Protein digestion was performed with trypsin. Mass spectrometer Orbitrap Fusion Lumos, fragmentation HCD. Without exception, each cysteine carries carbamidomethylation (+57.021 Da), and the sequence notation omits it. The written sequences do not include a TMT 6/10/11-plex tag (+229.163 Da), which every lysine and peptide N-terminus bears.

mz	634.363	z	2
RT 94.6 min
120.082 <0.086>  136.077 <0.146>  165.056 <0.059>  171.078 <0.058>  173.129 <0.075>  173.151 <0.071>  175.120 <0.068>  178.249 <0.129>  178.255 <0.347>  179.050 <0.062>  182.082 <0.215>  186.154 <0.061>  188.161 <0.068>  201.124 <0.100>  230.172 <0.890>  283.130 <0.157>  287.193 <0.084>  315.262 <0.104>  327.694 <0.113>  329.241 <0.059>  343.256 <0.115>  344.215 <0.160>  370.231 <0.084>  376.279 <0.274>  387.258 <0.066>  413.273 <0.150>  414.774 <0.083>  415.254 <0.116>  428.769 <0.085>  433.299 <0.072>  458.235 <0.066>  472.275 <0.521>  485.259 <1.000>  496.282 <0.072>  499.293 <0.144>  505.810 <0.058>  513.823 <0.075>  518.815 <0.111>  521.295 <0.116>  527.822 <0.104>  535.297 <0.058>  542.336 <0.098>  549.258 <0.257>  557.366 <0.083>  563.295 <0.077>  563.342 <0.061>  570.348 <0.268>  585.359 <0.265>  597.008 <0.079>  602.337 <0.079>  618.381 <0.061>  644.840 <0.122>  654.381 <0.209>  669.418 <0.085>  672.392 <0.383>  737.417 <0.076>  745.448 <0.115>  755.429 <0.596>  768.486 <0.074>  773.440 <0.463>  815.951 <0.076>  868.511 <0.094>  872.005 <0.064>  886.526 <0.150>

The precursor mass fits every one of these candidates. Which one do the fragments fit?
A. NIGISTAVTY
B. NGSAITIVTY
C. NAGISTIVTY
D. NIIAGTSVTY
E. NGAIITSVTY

C.

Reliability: 0.99
What each peak is:
136.077,imm Y
182.082,y(1)
230.172,intact tag
283.130,y(2)
344.215,b(1)
387.258,a(2)
415.254,b(2)
472.275,b(3)
557.366,a(4)
585.359,b(4)
654.381,b(5)-H2O
672.392,b(5)
745.448,a(6)
755.429,b(6)-H2O
773.440,b(6)
868.511,b(7)-H2O
886.526,b(7)